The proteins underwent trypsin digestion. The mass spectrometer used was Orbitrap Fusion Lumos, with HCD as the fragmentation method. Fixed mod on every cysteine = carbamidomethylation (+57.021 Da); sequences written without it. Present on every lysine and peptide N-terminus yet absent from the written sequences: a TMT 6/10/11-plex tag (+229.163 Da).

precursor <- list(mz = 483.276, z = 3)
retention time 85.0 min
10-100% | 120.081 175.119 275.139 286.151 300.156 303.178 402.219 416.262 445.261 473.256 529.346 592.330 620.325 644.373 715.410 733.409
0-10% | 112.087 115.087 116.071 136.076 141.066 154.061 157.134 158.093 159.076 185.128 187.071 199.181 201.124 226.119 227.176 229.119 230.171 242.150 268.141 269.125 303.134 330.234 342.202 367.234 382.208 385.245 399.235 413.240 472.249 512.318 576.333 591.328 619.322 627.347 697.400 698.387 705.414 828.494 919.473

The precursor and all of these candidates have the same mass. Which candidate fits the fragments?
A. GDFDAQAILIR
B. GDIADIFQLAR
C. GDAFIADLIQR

C

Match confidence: 99%
Annotation:
  620.325 b4
  473.256 b3
  120.081 imm F
  715.410 y6
  644.373 y5
  592.330 a4
  529.346 y4
  402.219 b2
  416.262 y3
  175.119 y1
  286.151 y2-NH3
  445.261 a3
  303.178 y2
  300.156 internal IAD
  733.409 b5
  828.494 y7
  919.473 b7
  201.124 internal DL-CO
  705.414 a5
  229.119 internal DL
  399.235 y3-NH3
  187.071 internal DA
  242.150 internal IQ
  199.181 internal LI-CO
  230.171 tag ion
  159.076 internal DA-CO
  157.134 internal IA-CO
  413.240 internal IADL
  158.093 y1-NH3
  627.347 y5-NH3
  697.400 y6-H2O
  112.087 imm R-NH3
  185.128 internal IA
  342.202 internal DLI
  512.318 y4-NH3
  698.387 y6-NH3
  227.176 internal LI